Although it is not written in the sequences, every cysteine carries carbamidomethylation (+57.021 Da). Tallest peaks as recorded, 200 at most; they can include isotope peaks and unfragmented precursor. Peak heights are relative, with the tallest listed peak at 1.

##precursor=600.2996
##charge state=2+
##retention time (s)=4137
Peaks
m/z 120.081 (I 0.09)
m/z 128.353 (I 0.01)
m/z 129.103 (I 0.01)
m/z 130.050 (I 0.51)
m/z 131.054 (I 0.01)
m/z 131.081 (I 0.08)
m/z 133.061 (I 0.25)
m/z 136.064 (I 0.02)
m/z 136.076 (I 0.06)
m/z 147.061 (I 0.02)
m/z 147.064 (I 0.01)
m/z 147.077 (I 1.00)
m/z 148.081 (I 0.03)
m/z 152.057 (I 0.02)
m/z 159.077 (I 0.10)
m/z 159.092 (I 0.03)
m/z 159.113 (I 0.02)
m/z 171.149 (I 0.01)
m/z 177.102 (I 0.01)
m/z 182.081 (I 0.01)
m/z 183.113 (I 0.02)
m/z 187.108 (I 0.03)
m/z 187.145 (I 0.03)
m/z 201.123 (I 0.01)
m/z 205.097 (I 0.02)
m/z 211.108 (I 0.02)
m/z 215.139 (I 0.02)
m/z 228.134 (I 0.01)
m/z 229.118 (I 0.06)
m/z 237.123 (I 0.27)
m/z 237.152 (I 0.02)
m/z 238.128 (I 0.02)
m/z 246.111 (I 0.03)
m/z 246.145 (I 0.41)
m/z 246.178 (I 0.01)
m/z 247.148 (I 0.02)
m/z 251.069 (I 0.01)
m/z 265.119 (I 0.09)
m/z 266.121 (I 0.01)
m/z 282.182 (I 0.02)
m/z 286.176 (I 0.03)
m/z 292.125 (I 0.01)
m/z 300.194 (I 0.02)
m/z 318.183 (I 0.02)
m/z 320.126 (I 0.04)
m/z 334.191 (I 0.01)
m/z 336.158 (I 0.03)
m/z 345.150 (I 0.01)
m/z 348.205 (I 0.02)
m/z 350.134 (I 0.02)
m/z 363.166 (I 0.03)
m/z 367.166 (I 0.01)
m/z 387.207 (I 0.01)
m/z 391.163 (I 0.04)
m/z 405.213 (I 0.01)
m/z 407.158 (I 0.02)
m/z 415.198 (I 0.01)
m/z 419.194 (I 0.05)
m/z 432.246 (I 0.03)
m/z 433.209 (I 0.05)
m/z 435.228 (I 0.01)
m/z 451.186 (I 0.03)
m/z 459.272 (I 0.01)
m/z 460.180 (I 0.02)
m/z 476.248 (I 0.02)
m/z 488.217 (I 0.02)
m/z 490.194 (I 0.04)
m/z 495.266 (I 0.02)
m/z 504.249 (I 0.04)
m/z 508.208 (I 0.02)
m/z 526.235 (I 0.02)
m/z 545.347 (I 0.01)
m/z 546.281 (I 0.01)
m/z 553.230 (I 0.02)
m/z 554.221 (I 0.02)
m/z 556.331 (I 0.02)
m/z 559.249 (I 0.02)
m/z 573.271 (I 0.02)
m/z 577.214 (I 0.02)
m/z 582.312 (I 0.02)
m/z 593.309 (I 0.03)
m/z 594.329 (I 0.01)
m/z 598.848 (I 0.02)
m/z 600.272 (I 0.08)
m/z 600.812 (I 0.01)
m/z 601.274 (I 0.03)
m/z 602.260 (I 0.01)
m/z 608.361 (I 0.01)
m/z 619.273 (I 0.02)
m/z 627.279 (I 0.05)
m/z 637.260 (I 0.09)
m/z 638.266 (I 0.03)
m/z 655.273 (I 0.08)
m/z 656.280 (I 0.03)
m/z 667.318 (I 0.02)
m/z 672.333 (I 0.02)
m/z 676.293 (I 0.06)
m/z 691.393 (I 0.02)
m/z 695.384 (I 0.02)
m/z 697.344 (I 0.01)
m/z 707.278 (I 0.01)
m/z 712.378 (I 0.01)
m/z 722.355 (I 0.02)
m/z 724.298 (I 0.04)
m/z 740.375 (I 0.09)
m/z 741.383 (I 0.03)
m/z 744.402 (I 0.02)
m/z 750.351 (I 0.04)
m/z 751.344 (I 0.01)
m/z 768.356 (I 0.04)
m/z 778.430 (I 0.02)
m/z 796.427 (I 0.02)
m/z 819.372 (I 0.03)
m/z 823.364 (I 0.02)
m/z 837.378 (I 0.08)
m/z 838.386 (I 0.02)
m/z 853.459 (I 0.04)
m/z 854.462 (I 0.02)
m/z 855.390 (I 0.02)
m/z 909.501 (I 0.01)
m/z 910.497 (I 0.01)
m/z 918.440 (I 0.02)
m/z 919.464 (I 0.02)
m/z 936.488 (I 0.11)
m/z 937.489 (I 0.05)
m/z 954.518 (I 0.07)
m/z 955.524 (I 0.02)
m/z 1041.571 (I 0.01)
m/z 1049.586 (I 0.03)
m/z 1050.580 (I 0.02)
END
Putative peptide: TYADGFISVVQ
Confidence in the match: confident
Modifications: none
Chemical formula: C55H82N12O18
Mass error: -2.0 ppm
Matched intensity: 61%
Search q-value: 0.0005
Protein match: glucan 1,4-alpha-glucosidase (AO090003000321, Q2ULP9)
Protein positions: 406-416
Species: Aspergillus oryzae
Measured neutral mass: 1198.585 Da
Cleavage: one end was not made by the enzyme
Matched peaks:
ion	m/z
y1	147.077
y2	246.145
y4	432.246
b2	265.119
b3	336.158
b4	451.186
b5	508.208
b6	655.273
b7	768.356
b8	855.390
y1-NH3	130.050
y2-H2O	228.134
y2-NH3	229.118
b5-H2O	490.194
b6-H2O	637.260
b7-H2O	750.351
b8-H2O	837.378
a2	237.123
a6	627.279
internal SV-CO	159.113
internal GF-CO	177.102
internal IS-H2O	183.113
internal SV	187.108
internal IS	201.123
internal GF	205.097
internal ISV-H2O	282.182
internal SVV	286.176
internal ISV	300.194
internal GFI	318.183
internal DGF	320.126
internal YAD	350.134
internal ADGF	391.163
internal GFIS	405.213
internal YADG	407.158
internal DGFI	433.209
F immonium	120.081
Y immonium	136.076
y1-NH3 isotope	131.054
y1 isotope	148.081
a2 isotope	238.128
y2 isotope	247.148
b2 isotope	266.121
b6-H2O isotope	638.266
b6 isotope	656.280
b8-H2O isotope	838.386

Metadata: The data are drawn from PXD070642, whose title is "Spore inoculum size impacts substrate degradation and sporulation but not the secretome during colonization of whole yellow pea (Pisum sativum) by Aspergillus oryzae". Organisms in this study: Lathyrus oleraceus and Aspergillus oryzae RIB40. Experimental condition: material: aqueous extract of colonized pea; time: 7 days; medium: whole yellow pea (solid-state fermentation). Digestion was done with trypsin. What were the spectra measured on? Orbitrap Exploris 480.